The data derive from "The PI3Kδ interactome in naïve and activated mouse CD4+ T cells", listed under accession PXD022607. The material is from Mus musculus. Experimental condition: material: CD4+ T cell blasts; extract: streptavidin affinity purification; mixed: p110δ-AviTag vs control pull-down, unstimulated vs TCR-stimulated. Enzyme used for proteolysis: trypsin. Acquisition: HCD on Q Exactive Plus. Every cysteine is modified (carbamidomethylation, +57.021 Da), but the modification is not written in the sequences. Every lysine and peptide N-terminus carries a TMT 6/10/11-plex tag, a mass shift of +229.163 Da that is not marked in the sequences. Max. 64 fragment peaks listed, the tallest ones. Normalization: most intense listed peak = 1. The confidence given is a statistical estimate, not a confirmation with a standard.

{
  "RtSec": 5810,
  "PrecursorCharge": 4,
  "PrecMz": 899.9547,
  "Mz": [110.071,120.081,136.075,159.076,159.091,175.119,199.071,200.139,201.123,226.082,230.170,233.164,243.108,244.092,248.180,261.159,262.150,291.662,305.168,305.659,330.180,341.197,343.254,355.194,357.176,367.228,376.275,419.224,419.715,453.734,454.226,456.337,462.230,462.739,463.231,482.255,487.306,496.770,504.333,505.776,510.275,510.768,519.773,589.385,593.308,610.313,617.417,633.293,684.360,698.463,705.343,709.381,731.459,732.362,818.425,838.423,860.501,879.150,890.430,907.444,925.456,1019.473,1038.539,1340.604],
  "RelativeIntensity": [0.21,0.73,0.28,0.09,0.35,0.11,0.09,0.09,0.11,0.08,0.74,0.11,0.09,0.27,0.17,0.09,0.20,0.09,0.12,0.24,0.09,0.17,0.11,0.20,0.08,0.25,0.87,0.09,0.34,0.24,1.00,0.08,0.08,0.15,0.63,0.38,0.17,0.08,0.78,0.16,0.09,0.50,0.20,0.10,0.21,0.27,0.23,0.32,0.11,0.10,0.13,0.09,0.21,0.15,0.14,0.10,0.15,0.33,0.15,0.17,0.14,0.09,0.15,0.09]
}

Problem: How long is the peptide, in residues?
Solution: 26 residues long.

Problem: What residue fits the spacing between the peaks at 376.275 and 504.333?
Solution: The gap is 128.058, which matches glutamine (Q), residue mass 128.059.

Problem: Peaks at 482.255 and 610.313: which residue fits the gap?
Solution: Gap 128.058: glutamine (Q), residue mass 128.059.

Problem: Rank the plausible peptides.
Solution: HN[+0.9840]QVESIFLSAIDM[+15.9949]YGHQFCIENLQK (fairly high)

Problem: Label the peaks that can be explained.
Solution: 110.071 = imm. H, 120.081 = imm. F, 136.075 = imm. Y, 159.076 = internal SA, 201.123 = internal SI, 230.170 = whole tag, 233.164 = internal IF-CO, 244.092 = internal N[+0.9840]Q, 261.159 = internal IF, 305.659 = b3^2, 355.194 = b4^2, 357.176 = internal QVE, 367.228 = b1, 376.275 = y1, 419.224 = internal FLSA, 419.715 = b5^2, 454.226 = b6-H2O^2, 463.231 = b6^2, 482.255 = b2, 504.333 = y2, 510.768 = b7-H2O^2, 519.773 = b7^2, 593.308 = b8^2, 610.313 = b3, 617.417 = y3, 684.360 = b10-H2O^2, 709.381 = b4, 731.459 = y4, 838.423 = b5, 860.501 = y5, 907.444 = b6-H2O, 925.456 = b6, 1038.539 = b7

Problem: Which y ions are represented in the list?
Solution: y1, y2, y3, y4 and y5.

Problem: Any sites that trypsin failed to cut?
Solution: No, none.

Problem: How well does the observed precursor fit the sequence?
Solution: The calculated value is m/z 899.9534, and the resulting error is +1.4 ppm.

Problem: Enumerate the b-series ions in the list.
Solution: b1, b2, b3, b4, b5, b6, b7 and b8.